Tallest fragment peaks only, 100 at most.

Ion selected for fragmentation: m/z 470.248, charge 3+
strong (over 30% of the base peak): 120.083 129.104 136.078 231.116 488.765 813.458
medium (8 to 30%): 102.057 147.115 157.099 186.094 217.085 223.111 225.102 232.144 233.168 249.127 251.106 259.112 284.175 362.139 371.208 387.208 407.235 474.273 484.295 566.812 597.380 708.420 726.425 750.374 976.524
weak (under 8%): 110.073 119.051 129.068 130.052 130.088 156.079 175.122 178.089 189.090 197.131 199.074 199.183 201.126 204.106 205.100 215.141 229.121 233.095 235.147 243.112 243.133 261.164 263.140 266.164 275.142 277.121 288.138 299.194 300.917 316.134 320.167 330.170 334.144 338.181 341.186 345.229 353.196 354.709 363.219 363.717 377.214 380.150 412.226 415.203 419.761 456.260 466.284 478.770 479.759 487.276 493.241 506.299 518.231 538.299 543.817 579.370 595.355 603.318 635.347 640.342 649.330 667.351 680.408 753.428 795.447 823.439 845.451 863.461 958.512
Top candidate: EFGVYSELLSHK [confident]
Formula: C65H97N15O20; Calculated monoisotopic mass: 1407.7034 Da; Backbone bonds with an ion: 11 of 11; Protein: GMP synthase [glutamine-hydrolyzing] (guaA, A0A5F0MV55); Protein's organism: Carnobacterium divergens; Order not shown by the fragments: none
Annotated peaks: 102.057 (a1), 110.073 (Imm-H), 120.083 (Imm-F), 129.104 (y1-H2O), 130.088 (y1-NH3), 136.078 (Imm-Y), 147.115 (y1), 157.099 (int GV), 189.090 (int SE-CO), 199.074 (int SE-H2O), 201.126 (int LS), 205.100 (int FG), 217.085 (int SE), 223.111 (int YS-CO), 225.102 (int SH), 233.095 (int YS-H2O), 235.147 (int VY-CO), 249.127 (a2), 251.106 (int YS), 259.112 (b2-H2O), 263.140 (int VY), 266.164 (y2-H2O), 277.121 (b2), 284.175 (y2), 299.194 (y5 2+), 316.134 (b3-H2O), 320.167 (int GVY), 330.170 (int SEL), 334.144 (b3), 353.196 (y3-H2O), 354.709 (y6-H2O 2+), 362.139 (int YSE-H2O), 363.717 (y6 2+), 371.208 (y3), 380.150 (int YSE), 407.235 (y7 2+), 415.203 (b4-H2O), 466.284 (y4-H2O), 479.759 (y8-H2O 2+), 484.295 (y4), 488.765 (y8 2+), 538.299 (y9 2+), 566.812 (y10 2+), 579.370 (y5-H2O), 597.380 (y5), 640.342 (y11 2+), 708.420 (y6-H2O), 726.425 (y6), 795.447 (y7-H2O), 813.458 (y7), 958.512 (y8-H2O), 976.524 (y8)

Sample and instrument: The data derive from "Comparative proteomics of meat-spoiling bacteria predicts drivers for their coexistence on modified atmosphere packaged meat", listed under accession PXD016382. Recorded for this sample: material: bacterial cells; medium: meat simulation medium; time: exponential growth phase. enzyme=trypsin. The measurements used Q Exactive HF-X as the mass spectrometer and HCD for fragmentation.